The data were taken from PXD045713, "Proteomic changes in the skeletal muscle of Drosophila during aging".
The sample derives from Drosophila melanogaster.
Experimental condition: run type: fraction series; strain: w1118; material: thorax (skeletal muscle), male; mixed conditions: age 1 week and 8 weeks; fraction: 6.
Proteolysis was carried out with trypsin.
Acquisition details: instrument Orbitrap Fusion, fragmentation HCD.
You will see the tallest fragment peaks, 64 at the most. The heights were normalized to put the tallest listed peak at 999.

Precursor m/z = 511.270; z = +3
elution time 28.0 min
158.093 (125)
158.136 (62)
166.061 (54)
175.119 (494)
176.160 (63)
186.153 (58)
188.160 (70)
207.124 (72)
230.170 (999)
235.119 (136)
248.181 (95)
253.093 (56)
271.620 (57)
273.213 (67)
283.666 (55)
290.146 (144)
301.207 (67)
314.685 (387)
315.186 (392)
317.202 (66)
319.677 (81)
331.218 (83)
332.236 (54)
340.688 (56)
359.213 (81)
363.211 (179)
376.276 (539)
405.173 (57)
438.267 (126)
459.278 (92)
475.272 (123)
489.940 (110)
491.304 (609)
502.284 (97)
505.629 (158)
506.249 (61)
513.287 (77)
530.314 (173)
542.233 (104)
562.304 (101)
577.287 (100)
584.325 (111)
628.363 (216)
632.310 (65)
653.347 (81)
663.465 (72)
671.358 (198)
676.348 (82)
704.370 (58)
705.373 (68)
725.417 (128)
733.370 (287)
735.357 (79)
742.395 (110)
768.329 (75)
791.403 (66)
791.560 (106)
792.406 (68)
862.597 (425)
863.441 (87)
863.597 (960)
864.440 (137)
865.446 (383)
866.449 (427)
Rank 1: (+229.16)-AHQNM(+15.99)DVDK(+229.16)
Certainty: probable, 85%
Alternatives: (+229.16)-EM(+15.99)AASAPHDK(+229.16) isolated at M+1 (unlikely, 10%)
The evidence is split between these peptides.
Modified residues: a TMT 6/10/11-plex tag on the N-terminus, oxidation on M5 and a TMT 6/10/11-plex tag on K9; Monoisotopic mass: 1530.7866 Da; Backbone bonds with an ion: 6 of 8; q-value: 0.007; From protein: Charged multivesicular body protein 4 (shrb, Q8T0Q4); Position in protein: 115-123; Order taken from the database: M5-V7
Marked peaks for the first candidate: y1 376.276, y2 491.304, b1 301.207, b2 438.267, b3++ 283.666, b4++ 340.688, a1 273.213, precursor-CH4SO+++ 489.940, intact tag 230.170